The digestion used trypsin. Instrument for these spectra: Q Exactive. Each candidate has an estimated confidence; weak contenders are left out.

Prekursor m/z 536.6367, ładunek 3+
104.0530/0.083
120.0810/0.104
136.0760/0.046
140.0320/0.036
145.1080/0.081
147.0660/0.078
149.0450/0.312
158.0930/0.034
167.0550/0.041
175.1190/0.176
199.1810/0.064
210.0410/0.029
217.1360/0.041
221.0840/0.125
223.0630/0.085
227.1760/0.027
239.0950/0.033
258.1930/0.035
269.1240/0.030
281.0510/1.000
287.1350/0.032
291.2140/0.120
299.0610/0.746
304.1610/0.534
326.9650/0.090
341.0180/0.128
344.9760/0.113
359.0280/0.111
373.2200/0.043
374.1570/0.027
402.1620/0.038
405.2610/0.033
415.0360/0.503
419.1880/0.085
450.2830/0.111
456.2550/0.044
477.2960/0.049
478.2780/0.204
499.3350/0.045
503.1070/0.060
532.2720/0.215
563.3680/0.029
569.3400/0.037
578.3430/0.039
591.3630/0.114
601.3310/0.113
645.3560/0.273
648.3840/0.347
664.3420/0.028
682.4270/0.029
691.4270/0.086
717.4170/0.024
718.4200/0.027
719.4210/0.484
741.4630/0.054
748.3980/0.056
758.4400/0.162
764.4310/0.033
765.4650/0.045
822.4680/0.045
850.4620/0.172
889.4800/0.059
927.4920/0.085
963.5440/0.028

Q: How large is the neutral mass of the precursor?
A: 1606.888 Da [(m/z − 1.00728) × 3].

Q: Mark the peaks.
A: 175.1190 [y1] | 304.1610 [y2] | 419.1880 [y3] | 532.2720 [y4] | 645.3560 [y5] | 758.4400 [y6] | 889.4800 [y7] | 258.1930 [b1] | 478.2780 [b3] | 591.3630 [b4] | 648.3840 [b5] | 719.4210 [b6] | 850.4620 [b7] | 963.5440 [b8] | 158.0930 [y1-NH3] | 287.1350 [y2-NH3] | 402.1620 [y3-NH3] | 450.2830 [a3] | 563.3680 [a4] | 691.4270 [a6] | 822.4680 [a7] | 104.0530 [M immonium] | 136.0760 [Y immonium] | 145.1080 [cleaved tag]

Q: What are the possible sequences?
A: [+144.1021]-IGYLGAMLLLDER (0.99)

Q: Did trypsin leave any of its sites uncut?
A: None.

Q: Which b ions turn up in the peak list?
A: b1, b3, b4, b5, b6, b7 and b8.

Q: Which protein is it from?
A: AP-1 complex subunit gamma-1 (Ap1g1, P22892), residues 84 to 96.

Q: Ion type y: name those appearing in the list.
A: y1, y2, y3, y4, y5, y6 and y7.